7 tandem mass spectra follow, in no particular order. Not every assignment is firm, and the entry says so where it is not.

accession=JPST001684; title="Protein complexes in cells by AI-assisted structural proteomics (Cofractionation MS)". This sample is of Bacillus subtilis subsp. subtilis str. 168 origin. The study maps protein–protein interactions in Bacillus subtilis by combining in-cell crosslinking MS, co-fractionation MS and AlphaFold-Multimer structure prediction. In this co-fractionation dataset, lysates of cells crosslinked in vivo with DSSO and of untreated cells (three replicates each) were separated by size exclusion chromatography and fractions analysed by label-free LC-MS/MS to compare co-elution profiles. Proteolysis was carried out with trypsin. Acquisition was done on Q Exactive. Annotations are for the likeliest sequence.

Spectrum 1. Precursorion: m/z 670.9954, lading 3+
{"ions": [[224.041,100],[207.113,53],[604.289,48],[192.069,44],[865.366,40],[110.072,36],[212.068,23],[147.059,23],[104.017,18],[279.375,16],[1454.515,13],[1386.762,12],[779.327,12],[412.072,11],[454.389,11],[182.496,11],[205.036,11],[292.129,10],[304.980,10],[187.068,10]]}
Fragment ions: 604.289 (y5), 865.366 (y7), 292.129 (b3), 207.113 (a2)
Potential peptides: {"SFGLASNAATLISC[+71.0371]PTC[+71.0371]GR": "tentative, 60%", "other": "tentative, 40%"}

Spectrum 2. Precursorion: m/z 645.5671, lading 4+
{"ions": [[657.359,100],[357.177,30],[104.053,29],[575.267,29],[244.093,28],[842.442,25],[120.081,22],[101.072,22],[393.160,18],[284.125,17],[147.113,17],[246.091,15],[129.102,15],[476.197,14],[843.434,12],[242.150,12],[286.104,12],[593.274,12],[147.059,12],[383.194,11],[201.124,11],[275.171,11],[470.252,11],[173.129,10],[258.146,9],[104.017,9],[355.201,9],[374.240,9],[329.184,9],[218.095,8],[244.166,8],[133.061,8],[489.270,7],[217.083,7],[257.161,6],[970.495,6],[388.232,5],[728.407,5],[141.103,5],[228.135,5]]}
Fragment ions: 147.113 (y1), 275.171 (y2), 374.240 (y3), 489.270 (y4), 657.359 (y6), 329.184 (y6^2), 728.407 (y7), 842.442 (y8), 970.495 (y9), 246.091 (b2), 393.160 (b3), 593.274 (b5), 129.102 (y1-H2O), 257.161 (y2-H2O), 258.146 (y2-NH3), 476.197 (b4-H2O), 575.267 (b5-H2O), 147.059 (a1), 218.095 (a2), 173.129 (int TV-CO), 201.124 (int TV), 217.083 (int TD), 228.135 (int VQ), 242.150 (int QL), 244.093 (int DQ), 284.125 (int PAD), 357.177 (int LDQ), 383.194 (int PADV), 101.072 (Q immonium), 104.053 (M immonium), 120.081 (F immonium)
Potential peptides: {"C[+71.0371]AFTVMTDSLLDQLQNAPADVQK": "fairly confident, 90%"}
Protein's organism: Bacillus subtilis

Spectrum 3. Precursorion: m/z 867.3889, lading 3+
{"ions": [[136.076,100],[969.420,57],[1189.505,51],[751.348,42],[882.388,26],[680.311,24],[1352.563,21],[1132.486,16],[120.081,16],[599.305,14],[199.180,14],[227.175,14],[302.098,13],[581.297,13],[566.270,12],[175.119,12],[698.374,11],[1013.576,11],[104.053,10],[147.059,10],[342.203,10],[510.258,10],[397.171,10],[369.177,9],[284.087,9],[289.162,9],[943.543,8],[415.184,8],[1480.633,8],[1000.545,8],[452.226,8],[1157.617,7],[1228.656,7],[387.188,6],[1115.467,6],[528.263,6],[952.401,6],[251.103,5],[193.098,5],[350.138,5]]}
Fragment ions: 175.119 (y1), 289.162 (y2), 452.226 (y3), 566.270 (y4), 680.311 (y5), 751.348 (y6), 882.388 (y7), 969.420 (y8), 1132.486 (y9), 1189.505 (y10), 1352.563 (y11), 1480.633 (y13), 302.098 (b3), 415.184 (b4), 528.263 (b5), 599.305 (b6), 698.374 (b7), 952.401 (y8-NH3), 1115.467 (y9-NH3), 284.087 (b3-H2O), 397.171 (b4-H2O), 510.258 (b5-H2O), 581.297 (b6-H2O), 387.188 (a4), 199.180 (int LL-CO), 227.175 (int LL), 251.103 (int YS), 342.203 (int DLL), 104.053 (M immonium), 120.081 (F immonium), 136.076 (Y immonium)
Potential peptides: {"EGDLLAVFC[+71.0371]TGAYGYSMANNYNR": "fairly confident, 90%"}
Protein's organism: Bacillus subtilis

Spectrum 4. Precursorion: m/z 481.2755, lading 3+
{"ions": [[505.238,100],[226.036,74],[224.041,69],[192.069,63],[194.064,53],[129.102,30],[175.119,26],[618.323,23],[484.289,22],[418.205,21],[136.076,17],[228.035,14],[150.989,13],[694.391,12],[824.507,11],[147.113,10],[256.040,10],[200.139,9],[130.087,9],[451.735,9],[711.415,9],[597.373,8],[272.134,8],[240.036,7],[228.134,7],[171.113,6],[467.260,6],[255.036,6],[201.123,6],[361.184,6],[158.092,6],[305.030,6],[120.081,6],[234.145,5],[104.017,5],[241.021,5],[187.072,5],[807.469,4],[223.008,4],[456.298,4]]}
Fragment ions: 175.119 (y1), 361.184 (y3), 418.205 (y4), 505.238 (y5), 618.323 (y6), 484.289 (b4), 597.373 (b5), 711.415 (b6), 824.507 (b7), 158.092 (y1-NH3), 467.260 (b4-NH3), 694.391 (b6-NH3), 807.469 (b7-NH3)
Potential peptides: {"KLQNLNLLSGGER": "confident, 99%"}
Formula: C61H108N20O20 | Error: -0.1 ppm | Protein's organism: Bacillus subtilis | Order not fixed by the main ion series: K1-N4, G11-E12

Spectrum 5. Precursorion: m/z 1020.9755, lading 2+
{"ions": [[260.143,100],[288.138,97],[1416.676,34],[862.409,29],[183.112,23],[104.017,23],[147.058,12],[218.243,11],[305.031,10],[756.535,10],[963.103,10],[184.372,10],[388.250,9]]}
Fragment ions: 862.409 (y8), 1416.676 (y14), 288.138 (b2), 147.058 (a1), 260.143 (a2)
Potential peptides: {"C[+71.0371]IYSSPEAASVGLTEDEAK": "tentative, 60%", "other": "tentative, 40%"}

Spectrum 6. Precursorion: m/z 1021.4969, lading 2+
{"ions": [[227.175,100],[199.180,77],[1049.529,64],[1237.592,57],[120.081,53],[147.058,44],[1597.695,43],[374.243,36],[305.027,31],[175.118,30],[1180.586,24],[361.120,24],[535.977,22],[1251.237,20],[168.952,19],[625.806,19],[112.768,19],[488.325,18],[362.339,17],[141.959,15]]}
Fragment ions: 175.118 (y1), 488.325 (y4), 1049.529 (y11), 1180.586 (y12), 1237.592 (y13), 1597.695 (y16), 227.175 (b2), 374.243 (b3), 199.180 (a2), 120.081 (F immonium)
Potential peptides: {"IIFAC[+71.0371]DAGMGSSAMGASILR": "fairly confident, 90%"}
Protein's organism: Bacillus subtilis

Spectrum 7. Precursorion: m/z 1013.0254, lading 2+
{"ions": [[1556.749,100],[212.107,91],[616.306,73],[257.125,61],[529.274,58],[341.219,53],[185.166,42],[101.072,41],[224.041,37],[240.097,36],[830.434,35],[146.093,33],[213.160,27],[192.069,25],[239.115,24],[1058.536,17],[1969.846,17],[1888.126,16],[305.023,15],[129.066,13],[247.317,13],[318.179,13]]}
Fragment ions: 318.179 (y3), 529.274 (y5), 616.306 (y6), 830.434 (y8), 1058.536 (y10), 213.160 (b2), 341.219 (b3), 185.166 (a2), 257.125 (int QQ), 101.072 (Q immonium)
Potential peptides: {"VLQQPNC[+71.0371]LEVTISPNGNK": "fairly confident, 90%"}
Protein's organism: Bacillus subtilis